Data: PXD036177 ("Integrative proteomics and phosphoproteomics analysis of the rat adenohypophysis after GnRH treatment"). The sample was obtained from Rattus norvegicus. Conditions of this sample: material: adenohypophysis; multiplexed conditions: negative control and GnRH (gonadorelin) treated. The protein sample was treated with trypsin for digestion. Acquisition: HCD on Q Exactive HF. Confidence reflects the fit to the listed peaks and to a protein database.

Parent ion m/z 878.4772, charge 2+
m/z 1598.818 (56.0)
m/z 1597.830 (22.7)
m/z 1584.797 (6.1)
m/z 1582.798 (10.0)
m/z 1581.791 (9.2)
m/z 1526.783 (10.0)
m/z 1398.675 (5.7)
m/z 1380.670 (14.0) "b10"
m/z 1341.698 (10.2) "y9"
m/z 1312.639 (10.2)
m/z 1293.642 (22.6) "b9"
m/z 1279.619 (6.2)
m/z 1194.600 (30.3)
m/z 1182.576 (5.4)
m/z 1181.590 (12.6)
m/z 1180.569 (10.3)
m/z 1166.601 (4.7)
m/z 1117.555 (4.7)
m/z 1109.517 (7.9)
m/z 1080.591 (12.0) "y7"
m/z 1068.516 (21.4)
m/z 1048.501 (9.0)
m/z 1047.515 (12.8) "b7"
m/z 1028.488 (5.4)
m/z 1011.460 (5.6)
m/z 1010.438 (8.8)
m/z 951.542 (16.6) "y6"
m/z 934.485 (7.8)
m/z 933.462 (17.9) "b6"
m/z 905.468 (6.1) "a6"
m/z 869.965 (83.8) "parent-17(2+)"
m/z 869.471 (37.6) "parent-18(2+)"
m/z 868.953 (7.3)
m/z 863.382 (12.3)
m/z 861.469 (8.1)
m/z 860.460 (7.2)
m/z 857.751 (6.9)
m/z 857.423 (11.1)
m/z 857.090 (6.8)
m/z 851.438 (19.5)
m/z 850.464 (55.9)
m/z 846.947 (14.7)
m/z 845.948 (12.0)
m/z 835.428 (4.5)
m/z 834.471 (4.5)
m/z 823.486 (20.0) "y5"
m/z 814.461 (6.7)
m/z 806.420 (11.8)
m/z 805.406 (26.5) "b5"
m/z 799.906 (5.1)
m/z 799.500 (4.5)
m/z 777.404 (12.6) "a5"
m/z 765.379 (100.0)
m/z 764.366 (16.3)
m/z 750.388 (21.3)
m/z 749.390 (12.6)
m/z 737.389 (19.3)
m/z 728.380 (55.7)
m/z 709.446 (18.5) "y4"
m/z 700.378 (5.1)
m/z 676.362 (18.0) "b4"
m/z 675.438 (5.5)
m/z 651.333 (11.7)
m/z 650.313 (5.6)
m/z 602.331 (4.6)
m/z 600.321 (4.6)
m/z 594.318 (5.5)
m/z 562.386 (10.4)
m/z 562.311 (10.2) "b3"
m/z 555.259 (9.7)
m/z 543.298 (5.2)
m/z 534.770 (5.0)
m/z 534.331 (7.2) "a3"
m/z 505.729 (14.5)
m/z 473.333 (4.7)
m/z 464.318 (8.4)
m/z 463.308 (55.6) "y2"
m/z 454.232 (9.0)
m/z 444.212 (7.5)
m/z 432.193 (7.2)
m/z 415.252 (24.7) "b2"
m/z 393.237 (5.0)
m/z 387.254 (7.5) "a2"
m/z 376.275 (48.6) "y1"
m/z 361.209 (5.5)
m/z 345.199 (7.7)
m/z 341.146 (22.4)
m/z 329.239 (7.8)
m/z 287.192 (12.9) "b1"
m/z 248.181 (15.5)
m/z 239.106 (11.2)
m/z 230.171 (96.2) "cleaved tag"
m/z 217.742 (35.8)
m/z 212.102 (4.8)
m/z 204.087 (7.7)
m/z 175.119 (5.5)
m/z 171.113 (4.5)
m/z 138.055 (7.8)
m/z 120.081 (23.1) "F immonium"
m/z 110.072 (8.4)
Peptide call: [TMT6plex]-GQFNEQNFVSK[TMT6plex]
Assignment confidence: firm, 99%
Could also be: none
Mods: a TMT 6/10/11-plex tag on the N-terminus and a TMT 6/10/11-plex tag on K11 | Chemical formula: C73[13C]8H124N18[15N]2O23 | Theoretical neutral mass: 1754.9357 Da | Intensity explained: 39% | Bond coverage: 9 of 10 | From protein: 3-oxoacyl-[acyl-carrier-protein] synthase, mitochondrial (Oxsm, G3V6R7) | Position in protein: 96-106 | Observed mass: 1754.940 Da | Order not fixed by the main ion series: F8-V9